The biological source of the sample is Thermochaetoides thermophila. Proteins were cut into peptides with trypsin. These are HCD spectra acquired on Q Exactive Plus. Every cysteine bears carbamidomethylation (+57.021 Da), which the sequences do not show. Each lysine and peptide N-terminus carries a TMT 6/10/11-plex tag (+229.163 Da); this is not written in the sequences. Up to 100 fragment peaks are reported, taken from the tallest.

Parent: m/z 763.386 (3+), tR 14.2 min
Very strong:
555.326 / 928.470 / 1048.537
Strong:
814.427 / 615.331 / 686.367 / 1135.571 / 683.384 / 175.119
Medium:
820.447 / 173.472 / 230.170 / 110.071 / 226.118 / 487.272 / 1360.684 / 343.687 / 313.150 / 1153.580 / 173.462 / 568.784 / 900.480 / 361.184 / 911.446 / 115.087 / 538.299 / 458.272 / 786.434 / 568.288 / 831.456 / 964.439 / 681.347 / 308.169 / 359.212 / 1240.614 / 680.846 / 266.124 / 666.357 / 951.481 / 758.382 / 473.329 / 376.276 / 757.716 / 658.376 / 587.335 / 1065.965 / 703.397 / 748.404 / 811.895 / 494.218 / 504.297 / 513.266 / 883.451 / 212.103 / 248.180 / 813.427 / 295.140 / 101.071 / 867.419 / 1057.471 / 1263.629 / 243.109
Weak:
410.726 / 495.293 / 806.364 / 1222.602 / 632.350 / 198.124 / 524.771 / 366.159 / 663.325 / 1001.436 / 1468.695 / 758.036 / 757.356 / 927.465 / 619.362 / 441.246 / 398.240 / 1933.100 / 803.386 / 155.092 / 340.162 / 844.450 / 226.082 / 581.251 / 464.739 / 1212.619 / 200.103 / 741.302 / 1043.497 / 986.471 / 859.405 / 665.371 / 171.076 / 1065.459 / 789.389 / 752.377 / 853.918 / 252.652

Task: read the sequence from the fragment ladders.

Given a precursor m/z of 763.386 and a charge of 3+, the neutral mass equals 2287.136 Da.

y ladder as read from the C-terminus, with water plus a proton (19.018) as the base:
y1 175.119: +156.101 = R
y ion 458.272: +283.153 = a gap of unknown composition
y ion 555.326: +97.054 = P
y ion 683.384: +128.058 = Q
y ion 820.447: +137.063 = H
y ion 951.481: +131.034 = M
y ion 1048.537: +97.056 = P
y ion 1135.571: +87.034 = S
y ion 1263.629: +128.058 = Q
y ion 1360.684: +97.055 = P
From: last y ion; to: whole peptide (MH+); difference: 927.46 = a gap of unknown composition

With a proton (1.007) as the starting point, the b ladder from the N-terminus reads:
b1 359.212: +358.205 = E with the terminal +229.16
b2 487.272: +128.060 = Q
b3 615.331: +128.059 = Q
b4 686.367: +71.036 = A
b5 814.427: +128.060 = Q
b6 928.470: +114.043 = N
b8 1153.580: +225.110 = a gap that may be P + Q (this step gives no order)
b9 1240.614: +87.034 = S
b11 1468.695: +228.081 = a gap that may be M + P, or N + N (this step gives no order)

These steps get as far as EQQAQNPQSPMHQP<283.153>R, leaving the gaps open.

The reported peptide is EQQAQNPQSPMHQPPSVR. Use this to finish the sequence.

Gap 283.153 -> PSV (283.153)
Its calculated mass is 2287.133 Da, and the precursor gives 2287.136.

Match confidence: secure, 99%
Assignments: 101.071 -> imm Q, 110.071 -> imm H, 175.119 -> y1, 198.124 -> int PQ-CO, 200.103 -> int QA, 212.103 -> int NP, 226.118 -> int PQ, 230.170 -> intact tag, 243.109 -> int QN, 266.124 -> int HQ, 295.140 -> int PQS-H2O, 313.150 -> int PQS, 340.162 -> int QNP, 359.212 -> b1, 366.159 -> int PMH, 410.726 -> y7++, 441.246 -> y4-NH3, 458.272 -> y4, 487.272 -> b2, 494.218 -> int PMHQ, 524.771 -> y9++, 538.299 -> y5-NH3, 555.326 -> y5, 568.288 -> y10++, 587.335 -> a3, 615.331 -> b3, 658.376 -> a4, 665.371 -> y6-H2O, 666.357 -> y6-NH3, 680.846 -> y12++, 681.347 -> y12++ iso1, 683.384 -> y6, 686.367 -> b4, 757.716 -> precursor-NH3+++, 786.434 -> a5, 803.386 -> b12++, 814.427 -> b5, 820.447 -> y7, 867.419 -> b13++, 900.480 -> a6, 911.446 -> b6-NH3, 928.470 -> b6, 951.481 -> y8, 1048.537 -> y9, 1135.571 -> y10, 1153.580 -> b8, 1212.619 -> a9, 1222.602 -> b9-H2O, 1240.614 -> b9, 1263.629 -> y11, 1360.684 -> y12, 1468.695 -> b11